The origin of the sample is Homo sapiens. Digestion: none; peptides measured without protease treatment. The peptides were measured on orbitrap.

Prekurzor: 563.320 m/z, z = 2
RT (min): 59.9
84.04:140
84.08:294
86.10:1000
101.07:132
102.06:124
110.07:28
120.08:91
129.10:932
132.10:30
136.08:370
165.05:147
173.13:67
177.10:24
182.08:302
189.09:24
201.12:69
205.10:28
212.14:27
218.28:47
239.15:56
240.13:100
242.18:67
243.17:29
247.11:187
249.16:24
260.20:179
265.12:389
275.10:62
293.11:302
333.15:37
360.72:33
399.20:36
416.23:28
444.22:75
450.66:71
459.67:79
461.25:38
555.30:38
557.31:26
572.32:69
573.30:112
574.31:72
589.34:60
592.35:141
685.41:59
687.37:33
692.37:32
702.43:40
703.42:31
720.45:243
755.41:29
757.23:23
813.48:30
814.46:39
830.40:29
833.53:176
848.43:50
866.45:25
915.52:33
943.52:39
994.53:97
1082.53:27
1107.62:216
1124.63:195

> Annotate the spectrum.
132.10 y(1)+, 260.20 y(2)+, 592.35 y(5)+, 720.45 y(6)+, 360.72 y(6)++, 833.53 y(7)+, 293.11 b(2)+, 866.45 b(7)+, 994.53 b(8)+, 242.18 y(2)-H2O+, 243.17 y(2)-NH3+, 703.42 y(6)-NH3+, 275.10 b(2)-H2O+, 573.30 b(5)-H2O+, 848.43 b(7)-H2O+, 102.06 a(1)+, 265.12 a(2)+, 177.10 int(GF-CO), 205.10 int(GF), 333.15 int(GFQ), 461.25 int(KGFQ), 84.08 imm K-NH3, 86.10 imm L/I, 101.07 imm Q, 120.08 imm F, 136.08 imm Y

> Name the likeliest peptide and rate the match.
1. EYIKGFQKL	0.99

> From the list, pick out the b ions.
b2, b7 and b8.

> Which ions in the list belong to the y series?
y1, y2, y5, y6 and y7.

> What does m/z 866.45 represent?
The peak at m/z 866.45 is b(7)+: the first 7 residues (EYIKGFQ), charge 1+.